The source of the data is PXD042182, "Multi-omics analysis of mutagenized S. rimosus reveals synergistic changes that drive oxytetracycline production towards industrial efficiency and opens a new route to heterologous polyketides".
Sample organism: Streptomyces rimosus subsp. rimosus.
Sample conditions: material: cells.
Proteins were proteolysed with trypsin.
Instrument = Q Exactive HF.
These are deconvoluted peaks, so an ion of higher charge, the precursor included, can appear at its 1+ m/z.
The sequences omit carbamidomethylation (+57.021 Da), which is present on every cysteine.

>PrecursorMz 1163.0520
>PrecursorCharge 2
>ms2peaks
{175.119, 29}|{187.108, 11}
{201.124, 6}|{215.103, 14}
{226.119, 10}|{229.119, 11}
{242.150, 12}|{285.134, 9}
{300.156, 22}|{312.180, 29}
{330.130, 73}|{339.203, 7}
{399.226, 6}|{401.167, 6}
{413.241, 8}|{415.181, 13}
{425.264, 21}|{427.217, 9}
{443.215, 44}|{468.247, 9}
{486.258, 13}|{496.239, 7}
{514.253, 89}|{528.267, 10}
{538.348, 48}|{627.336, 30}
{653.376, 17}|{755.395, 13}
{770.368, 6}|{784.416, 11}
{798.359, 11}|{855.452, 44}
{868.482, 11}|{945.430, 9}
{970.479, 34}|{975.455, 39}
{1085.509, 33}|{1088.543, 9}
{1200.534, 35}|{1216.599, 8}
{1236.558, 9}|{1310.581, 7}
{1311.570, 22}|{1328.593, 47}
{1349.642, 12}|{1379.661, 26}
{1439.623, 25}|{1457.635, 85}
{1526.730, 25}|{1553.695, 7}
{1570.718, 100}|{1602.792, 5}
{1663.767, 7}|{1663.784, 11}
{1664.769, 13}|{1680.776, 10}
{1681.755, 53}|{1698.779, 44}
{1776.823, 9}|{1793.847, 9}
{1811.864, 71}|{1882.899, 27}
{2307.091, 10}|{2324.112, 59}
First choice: DVDLALQLEQDDDAMDLLHR
Match probability: 0.99
Modifications: none; Precursor mass error: -2.6 ppm; Matched intensity: 78%; Cleavages seen: 18 of 19; Protein: Phosphate-specific transport system accessory protein PhoU (SRIMR7_16395, A0ABY3Z0C0); Precursor neutral mass: 2324.089 Da; Order taken from the database: D1-V2
Peak assignments:
1570.718: y13
514.253: b5
1457.635: y12
330.130: b3
1811.864: y15
1681.755: y14-NH3
538.348: y4
1328.593: y11
1698.779: y14
855.452: y7
443.215: b4
1200.534: y10
970.479: y8
1085.509: y9
627.336: b6
312.180: y2
175.119: y1
1882.899: y16
1439.623: y12-H2O
300.156: int DLA
1311.570: y11-NH3
425.264: y3
653.376: y5
215.103: b2
486.258: a5
755.395: b7
242.150: int LQ
229.119: int DL
187.108: a2
784.416: y6
868.482: b8
1680.776: y14-H2O
1793.847: y15-H2O
413.241: int DLAL
1310.581: y11-H2O
1553.695: y13-NH3
496.239: b5-H2O
201.124: int DL-CO
399.226: int VDLA